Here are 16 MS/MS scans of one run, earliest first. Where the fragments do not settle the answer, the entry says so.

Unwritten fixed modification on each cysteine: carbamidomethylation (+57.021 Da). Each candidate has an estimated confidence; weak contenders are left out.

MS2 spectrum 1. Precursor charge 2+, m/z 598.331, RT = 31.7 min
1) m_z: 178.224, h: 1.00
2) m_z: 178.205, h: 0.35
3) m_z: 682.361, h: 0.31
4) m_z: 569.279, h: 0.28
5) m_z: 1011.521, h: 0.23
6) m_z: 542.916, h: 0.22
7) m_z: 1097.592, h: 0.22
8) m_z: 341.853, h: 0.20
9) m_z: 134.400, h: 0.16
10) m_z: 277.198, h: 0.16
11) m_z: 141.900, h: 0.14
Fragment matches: y4 (569.279); y5 (682.361); y7 (1011.521)
Potential peptides: {"LASK(gg)LQEHR": "90%"}
Molecular formula: C50H86N18O16 | From protein: GRB10-interacting GYF protein 2 (GIGYF2, Q6Y7W6)

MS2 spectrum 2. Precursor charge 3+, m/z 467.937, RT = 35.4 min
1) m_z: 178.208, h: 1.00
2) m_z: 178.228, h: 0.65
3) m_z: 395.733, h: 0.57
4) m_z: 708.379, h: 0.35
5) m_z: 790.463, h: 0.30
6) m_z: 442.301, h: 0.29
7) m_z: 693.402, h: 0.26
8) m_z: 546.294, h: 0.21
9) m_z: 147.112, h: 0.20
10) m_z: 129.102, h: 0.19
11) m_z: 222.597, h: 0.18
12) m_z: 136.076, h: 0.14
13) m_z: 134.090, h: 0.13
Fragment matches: y1-H2O (129.102); y1 (147.112); y8++ (395.733); y4 (442.301); y7 (693.402)
Potential peptides: {"GAVK(gg)AAPGGHPVVK": "90%"}
Molecular formula: C62H104N20O17 | From protein: Nuclear factor of activated T-cells, cytoplasmic 4 (NFATC4, Q14934)

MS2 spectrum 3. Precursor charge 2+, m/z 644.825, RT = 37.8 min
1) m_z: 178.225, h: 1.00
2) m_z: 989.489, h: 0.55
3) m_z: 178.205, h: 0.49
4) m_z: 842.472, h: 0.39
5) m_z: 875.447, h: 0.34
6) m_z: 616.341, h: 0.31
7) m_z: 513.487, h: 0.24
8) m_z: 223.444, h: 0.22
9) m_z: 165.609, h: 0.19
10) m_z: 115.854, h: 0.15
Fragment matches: y6 (616.341); y8 (875.447); y9 (989.489)
Potential peptides: {"GK(gg)NCVAIAADR": "90%"}
Molecular formula: C51H89N19O18S | From protein: Proteasome subunit beta type-3 (PSMB3, P49720)

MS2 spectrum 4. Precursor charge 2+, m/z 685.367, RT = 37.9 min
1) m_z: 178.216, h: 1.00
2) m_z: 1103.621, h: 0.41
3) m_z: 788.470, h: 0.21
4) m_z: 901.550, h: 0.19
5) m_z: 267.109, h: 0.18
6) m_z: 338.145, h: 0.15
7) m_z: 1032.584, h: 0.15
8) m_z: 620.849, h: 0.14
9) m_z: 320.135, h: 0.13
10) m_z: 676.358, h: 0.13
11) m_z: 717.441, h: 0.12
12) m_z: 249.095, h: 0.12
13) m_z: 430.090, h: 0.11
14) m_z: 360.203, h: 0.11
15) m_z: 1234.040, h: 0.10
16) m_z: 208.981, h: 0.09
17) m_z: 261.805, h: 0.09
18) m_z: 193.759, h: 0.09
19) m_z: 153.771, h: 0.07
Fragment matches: b2-H2O (249.095); b2 (267.109); b3-H2O (320.135); b3 (338.145); y11++ (620.849); precursor-H2O++ (676.358); y7 (788.470); y8 (901.550); y9 (1032.584); y10 (1103.621)
Potential peptides: {"EHAMLAK(gg)TAGVK": "60%", "EHAMLAKTAGVK(gg)": "30%"}

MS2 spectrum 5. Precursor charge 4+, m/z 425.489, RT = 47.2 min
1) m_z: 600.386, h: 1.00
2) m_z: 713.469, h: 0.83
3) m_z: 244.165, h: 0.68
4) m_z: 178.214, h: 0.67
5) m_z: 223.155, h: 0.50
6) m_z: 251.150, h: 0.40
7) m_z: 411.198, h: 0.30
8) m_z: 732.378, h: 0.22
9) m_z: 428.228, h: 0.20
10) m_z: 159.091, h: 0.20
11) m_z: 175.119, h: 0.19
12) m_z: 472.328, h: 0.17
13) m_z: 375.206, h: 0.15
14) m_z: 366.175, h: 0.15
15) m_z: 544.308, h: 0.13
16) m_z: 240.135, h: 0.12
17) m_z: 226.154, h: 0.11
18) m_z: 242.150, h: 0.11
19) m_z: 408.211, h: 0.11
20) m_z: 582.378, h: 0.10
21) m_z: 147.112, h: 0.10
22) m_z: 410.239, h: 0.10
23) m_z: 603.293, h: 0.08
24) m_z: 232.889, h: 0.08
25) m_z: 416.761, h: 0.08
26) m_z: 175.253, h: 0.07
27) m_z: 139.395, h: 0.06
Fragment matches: y1 (147.112); y2-H2O (226.154); y2 (244.165); y3 (375.206); b4-NH3 (411.198); b4 (428.228); y8++ (544.308); y6 (732.378)
Potential peptides: {"KGQNLAK(gg)ITQQMPK": "70%", "K(gg)GQNLAKITQQMPK": "20%"}
From protein: Vigilin (HDLBP, Q00341)

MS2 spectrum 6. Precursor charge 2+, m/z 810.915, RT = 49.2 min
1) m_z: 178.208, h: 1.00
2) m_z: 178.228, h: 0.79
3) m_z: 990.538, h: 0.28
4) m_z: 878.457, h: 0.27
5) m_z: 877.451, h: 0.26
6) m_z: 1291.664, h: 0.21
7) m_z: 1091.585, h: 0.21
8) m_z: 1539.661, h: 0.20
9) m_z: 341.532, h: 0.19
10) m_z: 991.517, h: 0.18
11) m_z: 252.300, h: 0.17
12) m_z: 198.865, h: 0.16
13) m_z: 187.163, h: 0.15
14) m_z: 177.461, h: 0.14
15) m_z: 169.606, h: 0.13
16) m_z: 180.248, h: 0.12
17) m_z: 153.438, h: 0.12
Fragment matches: y6 (877.451); y6 M+1 (878.457); y7 (990.538); y8 (1091.585); y10 (1291.664)
Potential peptides: {"ISEAETLCTK(gg)NLK": "75%", "ISEAETLCTKNLK(gg)": "15%"}
From protein: Superkiller complex protein 3 (SKIC3, Q6PGP7)

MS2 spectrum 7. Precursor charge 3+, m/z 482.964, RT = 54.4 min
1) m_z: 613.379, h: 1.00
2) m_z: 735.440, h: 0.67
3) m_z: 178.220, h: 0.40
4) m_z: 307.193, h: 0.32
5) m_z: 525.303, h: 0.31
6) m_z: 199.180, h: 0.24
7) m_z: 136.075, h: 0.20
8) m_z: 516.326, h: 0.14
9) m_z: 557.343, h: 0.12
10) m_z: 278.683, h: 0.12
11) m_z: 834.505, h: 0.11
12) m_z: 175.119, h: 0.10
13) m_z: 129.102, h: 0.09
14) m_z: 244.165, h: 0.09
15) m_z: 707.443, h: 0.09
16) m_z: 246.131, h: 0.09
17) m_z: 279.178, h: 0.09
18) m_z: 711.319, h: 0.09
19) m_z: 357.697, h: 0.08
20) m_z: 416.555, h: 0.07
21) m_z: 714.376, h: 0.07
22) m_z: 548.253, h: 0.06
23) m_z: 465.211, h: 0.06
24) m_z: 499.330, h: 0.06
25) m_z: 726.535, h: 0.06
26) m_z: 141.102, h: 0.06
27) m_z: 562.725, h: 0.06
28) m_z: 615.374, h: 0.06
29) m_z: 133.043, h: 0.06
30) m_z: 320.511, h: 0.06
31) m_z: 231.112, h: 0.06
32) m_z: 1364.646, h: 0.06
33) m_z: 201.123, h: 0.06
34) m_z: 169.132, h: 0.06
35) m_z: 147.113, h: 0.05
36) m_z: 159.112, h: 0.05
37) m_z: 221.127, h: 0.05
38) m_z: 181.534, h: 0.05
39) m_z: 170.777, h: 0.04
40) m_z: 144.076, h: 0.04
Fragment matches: y1 (175.119); y4++ (307.193); y3 (516.326); b5 (525.303); y4 (613.379); a7 (707.443); b7 (735.440); b8 (834.505)
Potential peptides: {"KGPELPLVPVK(gg)R": "90%"}
Molecular formula: C66H115N19O17 | From protein: U5 small nuclear ribonucleoprotein 40 kDa protein (SNRNP40, Q96DI7)

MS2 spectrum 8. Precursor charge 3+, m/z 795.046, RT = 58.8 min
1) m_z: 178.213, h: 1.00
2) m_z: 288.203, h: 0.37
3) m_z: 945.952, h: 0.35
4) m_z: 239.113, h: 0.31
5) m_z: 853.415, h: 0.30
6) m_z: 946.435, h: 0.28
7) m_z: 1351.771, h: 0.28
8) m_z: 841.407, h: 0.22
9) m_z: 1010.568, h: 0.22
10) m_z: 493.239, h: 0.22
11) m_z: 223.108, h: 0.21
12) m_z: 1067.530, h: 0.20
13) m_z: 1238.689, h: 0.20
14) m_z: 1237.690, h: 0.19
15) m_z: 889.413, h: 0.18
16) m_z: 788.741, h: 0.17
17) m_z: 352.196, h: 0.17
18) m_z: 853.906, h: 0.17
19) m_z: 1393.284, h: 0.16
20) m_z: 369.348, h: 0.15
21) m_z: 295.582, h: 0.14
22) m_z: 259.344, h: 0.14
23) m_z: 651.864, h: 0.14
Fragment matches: a2 (223.108); y2 (288.203); b3 (493.239); y13++ (853.415); y15++ (945.952)
Potential peptides: {"SYK(gg)NATEFDFEKDKYDIR": "50%", "other": "50%"}

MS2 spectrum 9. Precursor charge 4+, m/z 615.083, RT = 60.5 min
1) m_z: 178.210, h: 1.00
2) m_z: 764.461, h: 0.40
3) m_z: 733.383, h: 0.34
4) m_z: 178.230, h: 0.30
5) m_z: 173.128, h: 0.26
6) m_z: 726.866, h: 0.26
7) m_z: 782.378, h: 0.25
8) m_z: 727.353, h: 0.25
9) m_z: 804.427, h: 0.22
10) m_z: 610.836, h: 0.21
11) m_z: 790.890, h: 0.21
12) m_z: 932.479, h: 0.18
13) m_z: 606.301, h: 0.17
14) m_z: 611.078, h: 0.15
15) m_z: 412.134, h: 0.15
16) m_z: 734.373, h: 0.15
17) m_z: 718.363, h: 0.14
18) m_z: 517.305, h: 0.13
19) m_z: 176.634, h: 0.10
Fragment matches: a2 (173.128); y4 (517.305); precursor-NH3++++ (610.836); y11++ (726.866); y6 (733.383); b7 (764.461); y12-NH3++ (782.378); y12++ (790.890); y7 (804.427); y8 (932.479)
Potential peptides: {"SLIHTVLLQK(gg)DYQASEDKVR": "90%"}
Molecular formula: C107H177N31O35 | From protein: F-box/LRR-repeat protein 18 (FBXL18, Q96ME1)

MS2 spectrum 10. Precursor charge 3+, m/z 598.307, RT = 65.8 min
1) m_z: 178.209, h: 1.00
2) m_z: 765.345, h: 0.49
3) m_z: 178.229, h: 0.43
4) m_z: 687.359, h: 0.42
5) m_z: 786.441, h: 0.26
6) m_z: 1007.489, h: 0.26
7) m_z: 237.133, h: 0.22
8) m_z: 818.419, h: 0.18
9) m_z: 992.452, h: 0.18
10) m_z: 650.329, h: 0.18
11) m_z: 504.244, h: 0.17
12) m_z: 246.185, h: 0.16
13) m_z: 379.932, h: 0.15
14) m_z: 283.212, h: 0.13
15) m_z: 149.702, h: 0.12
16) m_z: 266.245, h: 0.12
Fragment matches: b2 (237.133); y2 (246.185); y8++ (504.244); y6 (650.329); b6 (687.359); y7 (765.345); b7 (786.441); y8 (1007.489)
Potential peptides: {"HVVFGFVK(gg)DGMDTVK": "90%"}
Molecular formula: C81H125N21O23S | From protein: E3 SUMO-protein ligase RanBP2 (RANBP2, P49792)

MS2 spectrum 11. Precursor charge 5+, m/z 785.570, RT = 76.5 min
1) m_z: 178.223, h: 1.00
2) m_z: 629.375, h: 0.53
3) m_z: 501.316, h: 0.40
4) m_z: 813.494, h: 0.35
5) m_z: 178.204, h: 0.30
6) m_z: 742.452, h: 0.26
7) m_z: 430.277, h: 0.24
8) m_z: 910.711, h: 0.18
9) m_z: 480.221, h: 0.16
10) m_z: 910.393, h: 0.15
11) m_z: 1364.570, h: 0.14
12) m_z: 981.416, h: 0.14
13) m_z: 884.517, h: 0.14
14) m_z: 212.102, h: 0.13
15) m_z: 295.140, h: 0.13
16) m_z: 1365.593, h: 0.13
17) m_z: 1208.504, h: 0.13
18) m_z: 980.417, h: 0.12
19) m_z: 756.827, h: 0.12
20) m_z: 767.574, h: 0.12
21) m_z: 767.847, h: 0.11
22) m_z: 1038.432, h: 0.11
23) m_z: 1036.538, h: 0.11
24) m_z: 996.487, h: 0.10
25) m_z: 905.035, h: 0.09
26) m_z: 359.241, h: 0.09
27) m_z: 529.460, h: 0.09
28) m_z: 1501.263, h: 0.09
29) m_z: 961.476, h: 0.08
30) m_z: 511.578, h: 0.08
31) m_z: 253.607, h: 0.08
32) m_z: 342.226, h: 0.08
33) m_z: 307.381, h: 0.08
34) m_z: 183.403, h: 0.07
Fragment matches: y3 (359.241); y4 (430.277); b5 (480.221); y5 (501.316); y6 (629.375); y7 (742.452); y8 (813.494); y9 (884.517); b25+++ (980.417); b23++ (1364.570)
Potential peptides: {"AAHEALGQFCCALHK(gg)ACQSCPSEPNTAALQAALAR": "90%"}
Molecular formula: C162H259N53O53S4 | From protein: Importin-4 (IPO4, Q8TEX9)

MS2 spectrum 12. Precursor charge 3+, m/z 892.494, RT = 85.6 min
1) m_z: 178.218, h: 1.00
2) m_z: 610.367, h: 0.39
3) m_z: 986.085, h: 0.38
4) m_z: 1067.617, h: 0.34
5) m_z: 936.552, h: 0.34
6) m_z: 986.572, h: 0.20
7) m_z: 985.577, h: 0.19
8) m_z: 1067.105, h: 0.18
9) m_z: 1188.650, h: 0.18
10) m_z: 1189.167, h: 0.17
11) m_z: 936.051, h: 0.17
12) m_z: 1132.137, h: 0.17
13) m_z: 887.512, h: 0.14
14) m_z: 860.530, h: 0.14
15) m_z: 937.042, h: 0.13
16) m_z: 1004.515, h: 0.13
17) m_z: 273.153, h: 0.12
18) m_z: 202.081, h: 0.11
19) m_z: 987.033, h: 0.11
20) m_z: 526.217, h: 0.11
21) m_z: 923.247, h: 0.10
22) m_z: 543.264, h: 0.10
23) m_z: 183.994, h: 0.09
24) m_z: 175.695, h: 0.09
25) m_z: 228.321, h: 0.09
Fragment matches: b3 (202.081); b6-NH3 (526.217); y5 (610.367); y15++ (936.051); y15++ M+1 (936.552); y16++ (985.577); y16++ M+1 (986.085); y17++ (1067.105)
Potential peptides: {"SGGVNQYVVQEVLSIK(gg)HLPPQLR": "60%", "other": "40%"}

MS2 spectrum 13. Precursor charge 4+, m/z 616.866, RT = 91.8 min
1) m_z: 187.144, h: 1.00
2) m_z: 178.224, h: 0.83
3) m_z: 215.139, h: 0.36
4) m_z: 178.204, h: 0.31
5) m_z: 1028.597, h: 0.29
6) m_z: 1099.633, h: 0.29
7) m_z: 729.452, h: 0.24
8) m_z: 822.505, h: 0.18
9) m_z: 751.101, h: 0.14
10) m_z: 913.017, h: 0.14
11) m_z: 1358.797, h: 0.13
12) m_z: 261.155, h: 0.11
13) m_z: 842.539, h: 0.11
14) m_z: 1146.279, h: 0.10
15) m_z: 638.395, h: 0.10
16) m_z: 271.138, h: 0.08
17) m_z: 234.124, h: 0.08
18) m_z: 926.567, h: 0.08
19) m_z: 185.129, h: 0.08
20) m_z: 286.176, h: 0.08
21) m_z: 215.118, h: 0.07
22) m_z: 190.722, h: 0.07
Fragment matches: LA internal (185.129); a2 (187.144); b2 (215.139); y2 (261.155); b3 (286.176); y6 (729.452); y7 (842.539); y16++ (913.017); y9 (1028.597); y10 (1099.633)
Potential peptides: {"TLALIKPDAISK(gg)AGEIIEIINK": "70%", "TLALIK(gg)PDAISKAGEIIEIINK": "20%"}
From protein: Nucleoside diphosphate kinase homolog 7 (NME7, Q9Y5B8)

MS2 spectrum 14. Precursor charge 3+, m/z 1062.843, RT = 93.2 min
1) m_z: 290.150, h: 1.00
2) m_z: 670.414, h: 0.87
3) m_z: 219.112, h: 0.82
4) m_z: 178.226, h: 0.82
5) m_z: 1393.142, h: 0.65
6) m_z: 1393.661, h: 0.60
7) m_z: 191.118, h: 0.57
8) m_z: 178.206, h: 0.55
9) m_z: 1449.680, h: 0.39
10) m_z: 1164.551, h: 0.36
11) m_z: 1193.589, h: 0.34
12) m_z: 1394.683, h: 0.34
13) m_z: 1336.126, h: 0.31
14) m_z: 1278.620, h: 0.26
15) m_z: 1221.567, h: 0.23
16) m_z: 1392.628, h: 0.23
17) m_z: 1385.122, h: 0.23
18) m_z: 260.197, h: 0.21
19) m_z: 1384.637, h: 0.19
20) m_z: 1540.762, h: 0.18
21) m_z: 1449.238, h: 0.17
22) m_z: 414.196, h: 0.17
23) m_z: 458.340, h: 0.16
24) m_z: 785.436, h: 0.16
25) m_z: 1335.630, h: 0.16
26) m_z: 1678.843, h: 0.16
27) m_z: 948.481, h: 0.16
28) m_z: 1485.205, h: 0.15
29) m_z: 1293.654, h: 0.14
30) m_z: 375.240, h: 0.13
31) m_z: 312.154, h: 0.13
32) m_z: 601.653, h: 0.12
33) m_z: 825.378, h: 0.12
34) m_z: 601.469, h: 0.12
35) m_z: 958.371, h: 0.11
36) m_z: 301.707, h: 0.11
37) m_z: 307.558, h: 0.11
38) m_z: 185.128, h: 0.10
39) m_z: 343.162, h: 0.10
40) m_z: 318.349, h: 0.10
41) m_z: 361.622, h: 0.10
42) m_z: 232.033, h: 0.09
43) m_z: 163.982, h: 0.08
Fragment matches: AL internal (185.128); a2 (191.118); b2 (219.112); y2 (260.197); b3 (290.150); PDV internal (312.154); LND internal (343.162); ALND internal (414.196); y4 (458.340); y6 (670.414); y7 (785.436); y10 (1193.589); y19++ (1221.567); y21++ (1335.630); y21++ M+1 (1336.126); y22++ (1392.628); y13 (1540.762)
Potential peptides: {"AFALNDLDDYEK(gg)HFTVMNYDPDVVLK": "90%"}
Molecular formula: C144H212N34O46S | From protein: Tubulin--tyrosine ligase-like protein 12 (TTLL12, Q14166)

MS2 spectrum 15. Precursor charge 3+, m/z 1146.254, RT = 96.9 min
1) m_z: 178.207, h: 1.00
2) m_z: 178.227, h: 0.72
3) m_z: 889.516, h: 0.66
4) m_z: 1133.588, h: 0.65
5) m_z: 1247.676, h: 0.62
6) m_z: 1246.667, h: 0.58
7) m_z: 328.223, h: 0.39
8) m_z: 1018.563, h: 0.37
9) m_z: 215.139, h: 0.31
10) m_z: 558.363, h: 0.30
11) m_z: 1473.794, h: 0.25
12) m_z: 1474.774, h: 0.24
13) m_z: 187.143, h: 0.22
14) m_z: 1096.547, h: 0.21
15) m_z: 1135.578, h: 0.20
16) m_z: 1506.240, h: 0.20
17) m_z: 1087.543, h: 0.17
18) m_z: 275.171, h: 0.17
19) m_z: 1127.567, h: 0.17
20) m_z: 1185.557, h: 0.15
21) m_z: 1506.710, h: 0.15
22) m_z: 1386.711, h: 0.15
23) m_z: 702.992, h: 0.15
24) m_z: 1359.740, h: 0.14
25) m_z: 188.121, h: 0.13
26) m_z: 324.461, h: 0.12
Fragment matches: a2 (187.143); b2 (215.139); y2 (275.171); b3 (328.223); y5 (558.363); y8 (889.516); y9 (1018.563); y10 (1133.588); y11 (1246.667); y11 M+1 (1247.676); y12 (1359.740); y13 (1473.794)
Potential peptides: {"TLLVNCQNK(gg)SLSQSFENLLDEPAYGLIQK": "90%"}
Molecular formula: C150H242N40O50S

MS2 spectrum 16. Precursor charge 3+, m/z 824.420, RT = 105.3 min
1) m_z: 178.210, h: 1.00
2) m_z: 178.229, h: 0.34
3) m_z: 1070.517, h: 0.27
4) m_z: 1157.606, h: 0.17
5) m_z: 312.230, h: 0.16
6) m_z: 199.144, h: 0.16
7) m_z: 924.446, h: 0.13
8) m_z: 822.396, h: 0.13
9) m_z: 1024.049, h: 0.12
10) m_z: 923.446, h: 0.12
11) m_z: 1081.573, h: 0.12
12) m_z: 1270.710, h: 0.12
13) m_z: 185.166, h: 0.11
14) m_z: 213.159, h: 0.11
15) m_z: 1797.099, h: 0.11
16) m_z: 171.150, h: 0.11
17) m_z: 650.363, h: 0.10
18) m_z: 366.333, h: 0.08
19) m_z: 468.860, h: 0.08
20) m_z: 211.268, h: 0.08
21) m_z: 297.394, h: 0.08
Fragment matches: a2 (171.150); b2 (199.144); b3 (312.230); y7 (822.396); y8 (923.446); b17-NH3++ (924.446); y9 (1070.517); b11 (1157.606); b12 (1270.710)
Potential peptides: {"VVLAAASHFFNLMFTTNMLESK": "90%"}
Molecular formula: C113H175N27O31S2 | From protein: Kelch-like protein 7 (KLHL7, Q8IXQ5)

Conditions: The sample was obtained from Homo sapiens. Sample conditions: strain: HEK293T; material: cells; genotype: mysterin RING finger mutant (H4014N) overexpression; extract: K-ε-GG ubiquitin remnant peptide enrichment. Digestion enzyme: trypsin. Instrument: Orbitrap Fusion Lumos, HCD.